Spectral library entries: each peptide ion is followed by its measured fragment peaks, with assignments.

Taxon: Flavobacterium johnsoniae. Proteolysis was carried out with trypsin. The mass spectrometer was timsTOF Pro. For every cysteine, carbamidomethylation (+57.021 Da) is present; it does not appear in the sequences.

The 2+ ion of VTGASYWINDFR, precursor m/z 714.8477
230.108 66
240.145 38
258.144 147 b3
299.136 35
301.180 32
309.160 39
322.190 326 y2
327.168 35
329.181 107 b4
370.208 44
388.222 51
398.196 78
415.196 41
435.195 41
437.190 74
452.213 49
462.193 56
472.219 35
480.210 36
482.193 44
490.231 86 internal INDF
507.247 38 y7++
515.261 57
542.284 38
550.765 36 y8++
551.259 540 y4
561.261 136
562.272 34
565.241 56
579.279 114 b6
614.792 66 y10++
636.257 32
648.261 35
659.267 33
664.344 742 y5
666.342 55
669.835 36
703.384 48
705.846 173 p-H2O++
718.391 45
721.364 39
765.357 150 b7
831.424 93
850.421 999 y6
852.430 126
878.453 67
918.437 35
929.946 33
993.507 52
1013.486 589 y7
1015.497 36
1083.510 38
1087.512 57
1100.517 840 y8
1171.548 101 y9
1210.539 42
1211.607 32
1228.579 364 y10
1229.598 36
1311.621 54 y11-H2O
1329.622 648 y11
1378.746 32
1411.710 56
1428.692 539 p
Estimated confidence: 0.99

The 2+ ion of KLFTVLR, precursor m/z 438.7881
224.176 10 b2-H2O
231.110 19
233.167 12
242.187 22 b2
278.186 15
285.162 11
288.133 16
288.201 19 y2
296.182 11
314.195 16
354.207 24
361.263 18 a3
362.202 14
370.247 14 y3-NH3
372.248 17
379.737 23
387.272 54 y3
388.697 12
421.273 34
435.268 11
444.297 31
454.181 16
470.308 21 y4-H2O
471.288 38 y4-NH3
488.321 231 y4
551.242 15
553.302 20
557.352 16
561.385 18
572.360 10
575.360 12
577.356 14
591.378 34
594.376 11
600.327 16
608.273 11
618.308 15
618.374 37
627.353 13
635.388 999 y5
637.394 65
645.377 24
659.383 17
686.424 13
689.430 18
694.405 21
697.392 22
704.450 13
706.464 12
713.437 44
714.423 14
730.491 36
731.435 58
741.480 26
748.471 728 y6
750.019 11
751.484 26
758.457 85
760.459 12
779.492 18
859.534 57
876.584 118
Estimated confidence: 0.99

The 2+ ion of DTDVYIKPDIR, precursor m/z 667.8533
242.189 15
288.079 19
288.202 388 y2
314.097 101 b3-H2O
332.105 163 b3
340.201 16
350.112 16
355.208 24
369.227 21
394.897 16
431.175 255 b4
433.192 19
445.777 19
452.763 26 y7++
454.260 25
457.399 17
460.214 15
483.255 23 y4-NH3
485.262 21
495.175 29
500.286 278 y4
502.285 22
502.799 42
527.782 25
531.196 16
548.249 20
559.290 40
560.313 20
566.236 33
576.242 15
594.241 75 b5
608.246 23
619.336 20
628.379 327 y5
631.385 17
638.363 18
679.330 22 a6
707.324 51 b6
709.329 25
716.398 19
726.392 16
741.459 231 y6
788.301 14
831.431 21
852.455 18
901.513 28
904.521 406 y7
932.444 17
954.784 25
956.508 33
959.796 23
960.130 20
966.573 17
1003.531 46
1047.494 69 b9
1052.454 20
1069.055 16
1118.607 28 y9
1121.661 15
1138.556 23
1219.697 84
1334.700 999
1334.978 20
1335.687 145
Estimated confidence: 0.99

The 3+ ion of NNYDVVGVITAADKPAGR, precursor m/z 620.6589
257.122 154
269.126 87
277.156 49
304.164 66
311.169 62
341.226 44
353.216 52
368.193 73
369.249 62 internal VGVI
393.142 49 internal NYD
400.234 214 y4
425.223 44
484.277 71
490.157 95 b4-NH3
499.285 75
500.789 49
507.189 97 b4
516.316 76
528.329 167 y5
572.200 58
587.350 125
589.227 84 b5-NH3
605.284 147
614.987 65 p-NH3+++
637.332 47
643.353 117 y6
666.349 49
684.388 147
701.391 449
714.390 247 y7
730.327 177
735.412 91
741.374 117
747.379 49
750.413 81
762.409 45
783.404 64
785.426 268 y8
787.426 107
797.480 53
814.481 999
817.444 74
822.459 56
825.444 149
867.386 154
871.440 69
886.469 520 y9
913.545 240
939.541 118
945.271 71
966.454 327
984.558 129
999.558 414 y10
1097.532 65
1155.651 883 y12
1222.649 144
1230.300 154
1254.718 881 y13
1264.715 87
1353.789 279 y14
1468.813 257 y15
1595.958 60
1631.890 124 y16
1755.880 130
Estimated confidence: 0.99